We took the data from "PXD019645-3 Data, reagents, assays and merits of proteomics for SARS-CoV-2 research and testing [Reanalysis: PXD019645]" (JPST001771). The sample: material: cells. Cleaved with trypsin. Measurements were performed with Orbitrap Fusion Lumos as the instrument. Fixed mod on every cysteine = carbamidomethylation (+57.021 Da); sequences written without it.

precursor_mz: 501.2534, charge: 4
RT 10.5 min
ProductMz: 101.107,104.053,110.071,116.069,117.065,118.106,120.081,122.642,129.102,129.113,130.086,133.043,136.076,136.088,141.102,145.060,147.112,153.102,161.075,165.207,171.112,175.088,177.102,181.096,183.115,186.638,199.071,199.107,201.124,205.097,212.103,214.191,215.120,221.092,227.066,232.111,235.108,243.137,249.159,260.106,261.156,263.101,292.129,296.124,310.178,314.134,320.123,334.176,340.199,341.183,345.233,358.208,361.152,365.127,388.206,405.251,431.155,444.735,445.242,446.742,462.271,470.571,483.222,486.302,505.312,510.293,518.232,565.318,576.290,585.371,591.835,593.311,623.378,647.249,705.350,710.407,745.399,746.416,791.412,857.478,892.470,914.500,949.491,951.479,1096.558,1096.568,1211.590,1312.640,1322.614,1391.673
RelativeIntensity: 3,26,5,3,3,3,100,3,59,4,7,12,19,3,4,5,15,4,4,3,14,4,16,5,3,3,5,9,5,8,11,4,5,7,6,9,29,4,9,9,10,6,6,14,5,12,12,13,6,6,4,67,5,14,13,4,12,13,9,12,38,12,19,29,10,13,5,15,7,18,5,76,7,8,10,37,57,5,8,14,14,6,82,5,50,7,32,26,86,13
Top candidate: KLYGMPTDFGFCVKPNK - confident
Elemental formula: C92H140N22O24S2 | Calculated monoisotopic mass: 2000.9852 Da | Explained intensity: 73% | Measured neutral mass: 2000.984 Da
Assigned peaks:
mz,ion
147.112,y1
261.156,y2
358.208,y3
486.302,y4
585.371,y5
745.399,y6
892.470,y7
446.742,y7++
949.491,y8
1096.558,y9
1211.590,y10
1312.640,y11
705.350,y12++
470.571,y12+++
405.251,b3
462.271,b4
593.311,b5
791.412,b7
129.102,y1-H2O
130.086,y1-NH3
340.199,y3-H2O
341.183,y3-NH3
1391.673,y12-H2O
445.242,b4-NH3
576.290,b5-NH3
101.107,a1
214.191,a2
565.318,a5
171.112,internal PT-CO
177.102,internal FG-CO
181.096,internal PT-H2O
199.107,internal PT
205.097,internal FG
212.103,internal PN
221.092,internal YG
232.111,internal CV-CO
235.108,internal DF-CO
260.106,internal CV
263.101,internal DF
296.124,internal PTD-H2O
314.134,internal PTD
320.123,internal DFG
334.176,internal LYG
365.127,internal GFC
104.053,imm(M)
120.081,imm(F)
133.043,imm(C(cam))
136.076,imm(Y)